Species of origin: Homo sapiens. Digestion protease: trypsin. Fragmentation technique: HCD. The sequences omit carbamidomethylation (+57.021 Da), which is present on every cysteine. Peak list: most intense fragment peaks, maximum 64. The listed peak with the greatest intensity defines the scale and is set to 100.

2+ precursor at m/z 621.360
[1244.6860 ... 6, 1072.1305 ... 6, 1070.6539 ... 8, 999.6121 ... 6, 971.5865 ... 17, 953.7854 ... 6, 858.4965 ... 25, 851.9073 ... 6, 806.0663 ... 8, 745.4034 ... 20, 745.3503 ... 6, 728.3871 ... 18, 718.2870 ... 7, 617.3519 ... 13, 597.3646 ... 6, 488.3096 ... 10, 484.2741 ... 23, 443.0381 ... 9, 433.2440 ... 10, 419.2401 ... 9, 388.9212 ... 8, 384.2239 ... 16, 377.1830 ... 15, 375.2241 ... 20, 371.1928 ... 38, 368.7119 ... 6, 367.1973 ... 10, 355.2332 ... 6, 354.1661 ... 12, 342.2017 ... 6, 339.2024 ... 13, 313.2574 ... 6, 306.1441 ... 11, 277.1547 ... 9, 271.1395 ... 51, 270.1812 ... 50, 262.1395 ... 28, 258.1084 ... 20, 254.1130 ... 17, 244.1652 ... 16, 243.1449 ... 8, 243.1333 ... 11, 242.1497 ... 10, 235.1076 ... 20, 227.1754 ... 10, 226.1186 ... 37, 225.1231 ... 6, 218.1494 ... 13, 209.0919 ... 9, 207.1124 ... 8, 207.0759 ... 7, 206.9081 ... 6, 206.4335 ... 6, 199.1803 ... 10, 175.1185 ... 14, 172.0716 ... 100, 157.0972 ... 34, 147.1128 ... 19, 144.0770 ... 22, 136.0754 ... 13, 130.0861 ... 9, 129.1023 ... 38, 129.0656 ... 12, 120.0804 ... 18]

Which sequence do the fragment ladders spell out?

A neutral mass of 1240.705 Da follows from the precursor at m/z 621.360 with charge 2+.

y series, C-terminal end first, starting from the mass of water plus a proton (19.018):
y1 147.1128: +128.0950 = K
y2 262.1395: +115.0267 = D
y3 375.2241: +113.0846 = L/I
y4 488.3096: +113.0855 = L/I
y5 617.3519: +129.0423 = E
y6 745.4034: +128.0515 = Q
y7 858.4965: +113.0931 = L/I
y8 971.5865: +113.0900 = L/I
y9 1070.6539: +99.0674 = V
Remaining mass between the last y ion and MH+: 171.06 = a gap, perhaps G + N

Starting from a proton (1.007), the b series reads from the N-terminus:
b(n) 172.0716: +171.0643 = a gap, perhaps G + N
b(n) 271.1395: +99.0679 = V
b(n) 384.2239: +113.0844 = L/I

These steps get as far as (171.0643 Da)VLLQELLDK, leaving the gaps open. Read L as L or I.

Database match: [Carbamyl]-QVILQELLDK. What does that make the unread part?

[Carbamyl]-Q accounts for the 171.0643 gap (calc. 171.064).
Calculated mass 1240.703 Da; observed 1240.705 Da.

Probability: 99%
Annotated peaks:
ion	m/z
y(1)	147.1128
y(2)	262.1395
y(3)	375.2241
y(4)	488.3096
y(5)	617.3519
y(6)	745.4034
y(7)	858.4965
y(8)	971.5865
y(9)	1070.6539
b(1)	172.0716
b(2)	271.1395
b(3)	384.2239
y(1)-H2O	129.1023
y(1)-NH3	130.0861
y(6)-NH3	728.3871
b(2)-NH3	254.1130
b(3)-NH3	367.1973
a(1)	144.0770
a(2)	243.1449
int(IL-CO)	199.1803
int(EL-H2O)	225.1231
int(IL)	227.1754
int(LQ)	242.1497
int(EL)	243.1333
int(QE)	258.1084
int(LLD)	342.2017
int(ILQ)	355.2332
int(LQE)	371.1928
int(ILQE)	484.2741